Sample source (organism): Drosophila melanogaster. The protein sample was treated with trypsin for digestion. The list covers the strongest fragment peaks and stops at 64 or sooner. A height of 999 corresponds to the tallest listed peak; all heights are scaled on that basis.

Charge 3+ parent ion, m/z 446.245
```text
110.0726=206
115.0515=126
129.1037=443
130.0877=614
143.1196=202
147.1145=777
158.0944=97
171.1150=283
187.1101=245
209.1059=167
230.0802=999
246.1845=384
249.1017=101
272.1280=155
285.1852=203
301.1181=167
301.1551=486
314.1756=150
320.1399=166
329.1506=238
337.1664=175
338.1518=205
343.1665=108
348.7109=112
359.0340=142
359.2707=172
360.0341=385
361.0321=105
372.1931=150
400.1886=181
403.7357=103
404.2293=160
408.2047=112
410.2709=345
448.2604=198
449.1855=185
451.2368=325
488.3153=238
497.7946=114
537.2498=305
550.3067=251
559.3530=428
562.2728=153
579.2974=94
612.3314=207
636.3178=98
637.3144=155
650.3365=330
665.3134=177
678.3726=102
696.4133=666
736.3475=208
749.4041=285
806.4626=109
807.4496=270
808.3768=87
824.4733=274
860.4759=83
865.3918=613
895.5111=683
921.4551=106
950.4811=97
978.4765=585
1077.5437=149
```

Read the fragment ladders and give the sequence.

The precursor at m/z 446.245 with charge 3+ has a neutral mass of 1335.713 Da.

y fragments, read from the C-terminus, starting with one water and one proton (19.018):
y1 147.1145: +128.0967 = K
y2 246.1845: +99.0700 = V
y3 359.2707: +113.0862 = L/I
y4 488.3153: +129.0446 = E
y5 559.3530: +71.0377 = A
y6 696.4133: +137.0603 = H
y7 824.4733: +128.0600 = Q
y8 895.5111: +71.0378 = A
Last y -> MH+ (whole peptide): 441.21 = an unread stretch

b ladder (N-terminus first), start = proton (1.007):
b2 171.1150: +170.1077 = maybe A + V, or G + L/I; order not shown
b4 343.1665: +172.0515 = maybe D + G; order not shown
b ion 978.4765: +635.3100 = an unread stretch
The gap from the last b ion to the whole peptide (MH+, less water) is 340.23, which corresponds to an unread stretch

Joining the ladders at b 343.1665 and y 895.5111: 99.05 = V

These steps get as far as {170.1077}{172.0515}VAQHAELVK, leaving the gaps open. Any L could be I.

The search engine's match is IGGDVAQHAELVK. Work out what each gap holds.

170.1077 = IG (calculated 170.106)
172.0515 = GD (calculated 172.048)
The whole peptide comes to 1335.715 Da, against 1335.713 measured.

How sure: secure
Interpreted peaks: 110.0726 [Imm-H]; 115.0515 [int GG]; 129.1037 [y1-H2O]; 130.0877 [y1-NH3]; 143.1196 [a2]; 147.1145 [y1]; 171.1150 [b2]; 209.1059 [int HA]; 230.0802 [int GGD]; 246.1845 [y2]; 272.1280 [int GDV]; 314.1756 [int AEL]; 320.1399 [int HAE-H2O]; 329.1506 [int GGDV]; 337.1664 [int AQH]; 338.1518 [int HAE]; 343.1665 [b4]; 348.7109 [y6(2+)]; 359.2707 [y3]; 403.7357 [y7-H2O(2+)]; 404.2293 [y7-NH3(2+)]; 408.2047 [int AQHA]; 448.2604 [y8(2+)]; 451.2368 [int HAEL]; 488.3153 [y4]; 497.7946 [y9(2+)]; 559.3530 [y5]; 612.3314 [y12(2+)]; 696.4133 [y6]; 806.4626 [y7-H2O]; 807.4496 [y7-NH3]; 824.4733 [y7]; 895.5111 [y8]; 950.4811 [a10]; 978.4765 [b10]